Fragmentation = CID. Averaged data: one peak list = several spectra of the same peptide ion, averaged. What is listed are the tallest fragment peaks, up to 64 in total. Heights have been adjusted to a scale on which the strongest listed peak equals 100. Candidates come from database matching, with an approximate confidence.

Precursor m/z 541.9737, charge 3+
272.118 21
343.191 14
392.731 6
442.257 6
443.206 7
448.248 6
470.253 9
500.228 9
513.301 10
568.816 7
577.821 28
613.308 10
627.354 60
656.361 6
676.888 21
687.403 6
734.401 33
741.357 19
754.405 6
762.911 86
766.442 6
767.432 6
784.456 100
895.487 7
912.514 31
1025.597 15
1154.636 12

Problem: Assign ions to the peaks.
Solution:
272.118: b3
392.731: y7++
442.257: a5
443.206: int(DVVE)
448.248: y8-NH3++
470.253: b5
513.301: y9++
568.816: y10-H2O++
577.821: y10++
627.354: y11++
676.888: y12++
687.403: y6
734.401: y13++
754.405: y14-NH3++
762.911: y14++
766.442: y7-H2O
767.432: y7-NH3
784.456: y7
895.487: y8-NH3
912.514: y8
1025.597: y9
1154.636: y10

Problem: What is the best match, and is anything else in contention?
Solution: VGDVVELQPSRPISK, probability 99%

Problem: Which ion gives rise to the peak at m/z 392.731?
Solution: m/z 392.731 is assigned as y7++, that is, the last 7 residues (PSRPISK), charge 2+.

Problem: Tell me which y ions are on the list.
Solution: y6, y7, y8, y9, y10, y11, y12, y13 and y14.

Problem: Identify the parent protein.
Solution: Small ribosomal subunit protein uS17c (RPS17, Q9TJN6), residues 82 to 96.